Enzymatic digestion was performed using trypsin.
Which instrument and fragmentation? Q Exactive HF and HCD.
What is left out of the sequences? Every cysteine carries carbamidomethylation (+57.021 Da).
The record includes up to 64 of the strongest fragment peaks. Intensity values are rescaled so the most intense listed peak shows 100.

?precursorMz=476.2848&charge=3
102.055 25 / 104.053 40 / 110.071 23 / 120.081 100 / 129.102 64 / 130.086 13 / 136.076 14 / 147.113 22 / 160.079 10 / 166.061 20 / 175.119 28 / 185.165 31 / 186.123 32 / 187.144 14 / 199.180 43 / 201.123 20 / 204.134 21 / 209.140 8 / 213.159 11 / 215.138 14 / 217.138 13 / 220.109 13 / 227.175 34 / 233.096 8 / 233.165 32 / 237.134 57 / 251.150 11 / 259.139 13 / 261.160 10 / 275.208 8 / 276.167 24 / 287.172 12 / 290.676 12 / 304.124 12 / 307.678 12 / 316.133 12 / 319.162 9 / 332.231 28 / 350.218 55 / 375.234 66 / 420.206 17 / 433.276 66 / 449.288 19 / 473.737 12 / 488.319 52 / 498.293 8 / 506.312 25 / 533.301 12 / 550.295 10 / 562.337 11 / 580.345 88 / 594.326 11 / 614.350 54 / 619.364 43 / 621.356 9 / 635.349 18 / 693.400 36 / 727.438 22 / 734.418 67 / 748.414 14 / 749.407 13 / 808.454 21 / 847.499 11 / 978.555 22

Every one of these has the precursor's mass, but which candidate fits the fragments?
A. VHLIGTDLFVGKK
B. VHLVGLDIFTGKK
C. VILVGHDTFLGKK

B, which is VHLVGLDIFTGKK.

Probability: 99%
Assignments:
120.081 imm(F)
580.345 y5
734.418 b7
433.276 y4
129.102 y1-H2O
237.134 b2
350.218 b3
332.231 y3
506.312 b5
110.071 imm(H)
978.555 y9
147.113 y1
808.454 y7
449.288 b4
130.086 y1-NH3
290.676 y5²⁺
287.172 TGK internal
847.499 b8
562.337 y5-H2O
275.208 y2
209.140 a2